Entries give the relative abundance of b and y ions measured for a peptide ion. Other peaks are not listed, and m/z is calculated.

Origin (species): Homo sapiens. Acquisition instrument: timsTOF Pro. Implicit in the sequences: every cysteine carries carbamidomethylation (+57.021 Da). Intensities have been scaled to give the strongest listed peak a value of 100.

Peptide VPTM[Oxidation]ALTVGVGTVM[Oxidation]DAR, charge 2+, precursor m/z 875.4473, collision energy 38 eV
445.212	78	b4
629.333	72	b6
708.334	94	y6
730.380	67	b7
765.356	84	y7
829.449	100	b8
921.446	55	y9
1020.514	46	y10
1305.683	73	y13

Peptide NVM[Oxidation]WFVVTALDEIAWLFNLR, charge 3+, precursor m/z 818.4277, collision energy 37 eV
288.203	33	y2
361.154	51	b3
402.246	52	y3
547.233	32	b4
549.314	35	y4
662.398	18	y5
694.302	100	b5
793.370	68	b6
848.478	55	y6
892.439	34	b7
919.515	45	y7
993.486	23	b8
1032.599	18	y8
1064.523	20	b9
1120.582	36	y18++
1161.641	35	y9
1292.634	34	b11

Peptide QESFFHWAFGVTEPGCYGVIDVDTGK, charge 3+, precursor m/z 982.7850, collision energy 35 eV
345.140	75	b3
420.209	96	y4
634.304	50	y6
668.809	87	b11++
690.827	100	y13++
747.388	78	y7
755.348	95	y14++
783.854	82	b13++
805.872	63	y15++
903.478	90	y9
962.416	43	b7
1022.438	47	b17++
1050.949	64	b18++
1336.611	48	b11
1380.646	44	y13

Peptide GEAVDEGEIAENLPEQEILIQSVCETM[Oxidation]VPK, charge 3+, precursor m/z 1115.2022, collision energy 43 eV
244.166	81	y2
258.108	32	b3
343.234	56	y3
357.177	58	b4
472.204	68	b5
591.317	25	y5
601.246	32	b6
654.320	63	y11++
658.268	47	b7
720.360	46	y6
787.310	21	b8
880.390	97	y7
900.395	54	b9
971.432	42	b10
979.459	61	y8
1009.003	33	y17++
1065.545	100	y18++
1066.491	80	y9
1100.474	27	b11
1194.549	49	y10
1214.517	37	b12
1307.633	20	y11
1327.601	51	b13
1424.654	15	b14

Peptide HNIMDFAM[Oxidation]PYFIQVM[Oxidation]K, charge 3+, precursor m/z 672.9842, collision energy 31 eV
252.109	37	b2
294.148	41	y2
393.217	32	y3
415.187	58	b7++
488.704	43	b8++
496.234	55	b4
521.275	100	y4
521.276	23	y8++
594.793	38	y9++
611.261	56	b5
618.762	58	b10++
634.359	42	y5
692.297	44	b11++
758.329	53	b6
781.428	31	y6
829.366	66	b7
944.491	21	y7
976.402	40	b8
1041.544	34	y8
1188.579	18	y9

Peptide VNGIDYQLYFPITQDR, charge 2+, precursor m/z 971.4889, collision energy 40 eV
271.140	74	b3
499.251	69	b5
519.252	61	y4
632.336	37	y5
662.314	34	b6
729.389	100	y6
790.373	25	b7
876.457	63	y7
903.457	30	b8
1039.521	42	y8
1066.520	12	b9
1152.605	64	y9
1213.589	32	b10
1280.663	40	y10